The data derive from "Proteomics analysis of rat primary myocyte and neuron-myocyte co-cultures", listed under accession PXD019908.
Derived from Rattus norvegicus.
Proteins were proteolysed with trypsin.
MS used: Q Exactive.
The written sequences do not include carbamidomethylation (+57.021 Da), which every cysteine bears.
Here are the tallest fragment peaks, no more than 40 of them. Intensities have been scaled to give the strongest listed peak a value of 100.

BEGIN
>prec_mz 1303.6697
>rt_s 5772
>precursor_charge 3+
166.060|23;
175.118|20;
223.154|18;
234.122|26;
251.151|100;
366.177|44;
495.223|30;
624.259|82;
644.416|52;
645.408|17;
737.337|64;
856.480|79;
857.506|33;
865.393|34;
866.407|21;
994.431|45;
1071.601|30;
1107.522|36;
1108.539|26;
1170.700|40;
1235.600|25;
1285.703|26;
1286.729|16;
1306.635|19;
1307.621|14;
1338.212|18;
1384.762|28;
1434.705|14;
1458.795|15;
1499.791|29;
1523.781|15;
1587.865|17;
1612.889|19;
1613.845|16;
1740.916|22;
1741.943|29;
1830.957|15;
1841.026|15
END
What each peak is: y1 = 175.118; a2 = 223.154; b2 = 251.151; b3 = 366.177; b4 = 495.223; b5 = 624.259; y6 = 644.416; b6 = 737.337; y8 = 856.480; b7 = 865.393; b8 = 994.431; y10 = 1071.601; b9 = 1107.522; y11 = 1170.700; b10 = 1235.600; y12 = 1285.703; b11 = 1306.635; y13 = 1384.762; b12 = 1434.705; y14 = 1499.791; y15 = 1612.889; y16 = 1740.916
Ranked matches: {"LHDEEIQELQAQIQEQHVQIDVDVSKPDLTAALR": "secure"}
Formula: C168H274N48O59
Monoisotopic mass: 3907.9916 Da
Explained intensity: 73%
Cleavages seen: 21 of 33
Protein match: Vimentin (Vim, P31000)
Protein positions: 237-270
Observed mass: 3907.987 Da
Residues whose order the peaks leave open: L1-H2, I13-V18, S25-K26, P27-D28, L29-L33